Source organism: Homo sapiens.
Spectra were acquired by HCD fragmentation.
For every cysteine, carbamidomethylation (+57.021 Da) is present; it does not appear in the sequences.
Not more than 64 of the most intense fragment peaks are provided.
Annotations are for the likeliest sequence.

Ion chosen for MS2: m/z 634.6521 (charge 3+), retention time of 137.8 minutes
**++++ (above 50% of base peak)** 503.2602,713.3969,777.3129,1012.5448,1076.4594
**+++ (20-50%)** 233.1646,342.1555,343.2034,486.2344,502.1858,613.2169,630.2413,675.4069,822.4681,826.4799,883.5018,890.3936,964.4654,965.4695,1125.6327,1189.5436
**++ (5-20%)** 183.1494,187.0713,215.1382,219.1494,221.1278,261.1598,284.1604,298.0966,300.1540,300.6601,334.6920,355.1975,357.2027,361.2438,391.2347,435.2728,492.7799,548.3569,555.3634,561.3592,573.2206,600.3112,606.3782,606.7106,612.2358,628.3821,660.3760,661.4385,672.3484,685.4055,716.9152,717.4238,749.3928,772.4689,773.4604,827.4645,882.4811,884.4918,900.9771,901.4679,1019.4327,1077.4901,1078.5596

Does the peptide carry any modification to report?
No, there is none to report.

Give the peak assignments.
- 777.3129: y5
- 1012.5448: b9
- 503.2602: b4
- 713.3969: b6
- 1076.4594: y8
- 502.1858: y3
- 342.1555: y2
- 1189.5436: y9
- 890.3936: y6
- 826.4799: b7
- 630.2413: y4
- 486.2344: b4-17
- 613.2169: y4-17
- 883.5018: b8
- 233.1646: internal-IF-28
- 1125.6327: b10
- 600.3112: b5
- 612.2358: y4-18
- 298.0966: internal-CH
- 1019.4327: y7
- 573.2206: internal-FQCH
- 685.4055: a6
- 300.1540: internal-LGE
- 187.0713: internal-GE
- 357.2027: b6^2+
- 300.6601: b5^2+
- 261.1598: internal-IF

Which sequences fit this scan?
  KPYNPILGEIFQCHW 0.99
Likely interfering peptide: VFGVHYFNIFNTVTLK, charge 3, m/z 633.68; its peaks: y3 361.2438, y5 561.3592, y6 675.4069, y7 822.4681, b8 964.4654